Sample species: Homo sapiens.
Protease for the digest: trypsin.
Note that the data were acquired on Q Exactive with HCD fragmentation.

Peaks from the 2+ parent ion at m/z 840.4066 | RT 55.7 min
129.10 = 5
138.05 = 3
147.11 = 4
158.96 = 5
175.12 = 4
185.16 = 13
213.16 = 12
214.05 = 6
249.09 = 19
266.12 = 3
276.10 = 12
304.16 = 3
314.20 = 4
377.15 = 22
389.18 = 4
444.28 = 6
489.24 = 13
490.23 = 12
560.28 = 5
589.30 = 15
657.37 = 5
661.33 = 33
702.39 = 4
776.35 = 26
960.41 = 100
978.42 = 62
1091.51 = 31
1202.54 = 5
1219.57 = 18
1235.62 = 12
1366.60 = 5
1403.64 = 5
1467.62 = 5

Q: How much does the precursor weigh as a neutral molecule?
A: (m/z − 1.00728) × 2 = 1678.799 Da.

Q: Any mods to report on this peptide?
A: Yes, it is modified: oxidation on M4 and oxidation on W7.

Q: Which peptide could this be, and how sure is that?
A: LVTM[+15.9949]QIW[+15.9949]DTAGQER (90%)

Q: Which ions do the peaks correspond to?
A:
ion	m/z
y1	175.12
a2	185.16
b2	213.16
internal TM[+15.9949]	249.09
internal M[+15.9949]Q	276.10
y2	304.16
b3	314.20
internal TM[+15.9949]Q	377.15
internal M[+15.9949]QI	389.18
y4	489.24
internal TM[+15.9949]QI	490.23
y5	560.28
b5	589.30
y6	661.33
b6	702.39
y7	776.35
y8-H2O	960.41
y8	978.42
y9	1091.51
y10-NH3	1202.54
y10	1219.57
y11	1366.60
y12-CH4SO	1403.64

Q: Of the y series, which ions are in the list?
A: y1, y2, y4, y5, y6, y7, y8, y9, y10 and y11.

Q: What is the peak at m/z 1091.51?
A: The ion y9 accounts for m/z 1091.51: the last 9 residues (IWDTAGQER), charge 1+.